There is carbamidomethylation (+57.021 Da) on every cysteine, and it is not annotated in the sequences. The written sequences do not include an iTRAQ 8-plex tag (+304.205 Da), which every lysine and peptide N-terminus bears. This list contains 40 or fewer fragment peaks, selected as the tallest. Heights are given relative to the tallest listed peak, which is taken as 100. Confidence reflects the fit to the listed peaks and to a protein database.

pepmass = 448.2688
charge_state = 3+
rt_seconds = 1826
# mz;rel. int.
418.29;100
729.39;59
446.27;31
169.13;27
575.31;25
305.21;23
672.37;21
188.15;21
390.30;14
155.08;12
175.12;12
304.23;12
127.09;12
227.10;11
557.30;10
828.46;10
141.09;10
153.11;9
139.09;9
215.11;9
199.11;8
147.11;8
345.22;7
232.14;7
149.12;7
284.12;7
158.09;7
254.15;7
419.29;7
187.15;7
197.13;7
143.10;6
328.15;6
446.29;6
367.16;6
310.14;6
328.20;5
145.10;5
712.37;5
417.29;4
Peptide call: IPVGPETLGR
Probability correct: 0.99
Formula: C53[13C]7H103N16[15N]O17
Theoretical neutral mass: 1341.7923 Da
Error: -5.8 ppm
Intensity explained: 75%
Measured neutral mass: 1341.785 Da
Residues the ladder does not order: none
Ions assigned: 175.12 is y1, 232.14 is y2, 345.22 is y3, 446.27 is y4, 575.31 is y5, 672.37 is y6, 729.39 is y7, 828.46 is y8, 418.29 is b1, 158.09 is y1-NH3, 215.11 is y2-NH3, 328.20 is y3-NH3, 557.30 is y5-H2O, 712.37 is y7-NH3, 390.30 is a1, 127.09 is GP-CO internal, 155.08 is GP internal, 169.13 is PV-CO internal, 197.13 is PV internal, 199.11 is PE-CO internal, 227.10 is PE internal, 254.15 is PVG internal, 284.12 is GPE internal, 310.14 is PET-H2O internal, 328.15 is PET internal

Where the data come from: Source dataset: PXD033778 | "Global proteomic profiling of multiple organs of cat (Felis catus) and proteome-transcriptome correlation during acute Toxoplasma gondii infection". Sample species: Felis catus. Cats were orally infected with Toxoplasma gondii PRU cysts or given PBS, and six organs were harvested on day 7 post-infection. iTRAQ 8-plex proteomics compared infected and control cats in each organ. Recorded for this sample: time: 7 days post-infection. Enzyme: trypsin. Mass spectrometer: TripleTOF 5600.